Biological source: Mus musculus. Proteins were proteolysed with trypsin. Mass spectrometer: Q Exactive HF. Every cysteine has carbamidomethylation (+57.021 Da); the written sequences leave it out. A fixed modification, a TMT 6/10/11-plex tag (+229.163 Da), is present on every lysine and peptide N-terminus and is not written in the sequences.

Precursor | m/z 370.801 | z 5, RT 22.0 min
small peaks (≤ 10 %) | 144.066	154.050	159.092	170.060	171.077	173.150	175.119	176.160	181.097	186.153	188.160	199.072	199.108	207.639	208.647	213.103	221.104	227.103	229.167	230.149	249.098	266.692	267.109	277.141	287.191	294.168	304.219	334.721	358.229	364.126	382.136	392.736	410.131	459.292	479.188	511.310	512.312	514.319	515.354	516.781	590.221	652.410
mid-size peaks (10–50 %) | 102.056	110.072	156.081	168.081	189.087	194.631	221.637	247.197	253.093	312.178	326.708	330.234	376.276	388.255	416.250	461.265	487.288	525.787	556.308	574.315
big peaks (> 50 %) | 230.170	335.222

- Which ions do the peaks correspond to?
  m/z 102.056: imm(E)
m/z 110.072: imm(H)
m/z 159.092: imm(W)
m/z 199.108: internal-EP-CO
m/z 227.103: internal-EP
m/z 230.170: whole tag
m/z 249.098: internal-EH-H2O
m/z 253.093: internal-HD
m/z 266.692: y2^2+
m/z 267.109: internal-EH
m/z 294.168: internal-HR
m/z 326.708: y3-NH3^2+
m/z 335.222: y3^2+
m/z 364.126: internal-EHD-H2O
m/z 376.276: y1
m/z 382.136: internal-EHD
m/z 388.255: a1
m/z 392.736: y4^2+
m/z 416.250: b1
m/z 459.292: a2
m/z 461.265: y5^2+
m/z 479.188: internal-PEHD
m/z 487.288: b2
m/z 515.354: y2-NH3
m/z 516.781: y6-H2O^2+
m/z 525.787: y6^2+
m/z 556.308: b3-H2O
m/z 574.315: b3
m/z 652.410: y3-NH3

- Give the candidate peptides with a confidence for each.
  WASEPEHDHRK, 99%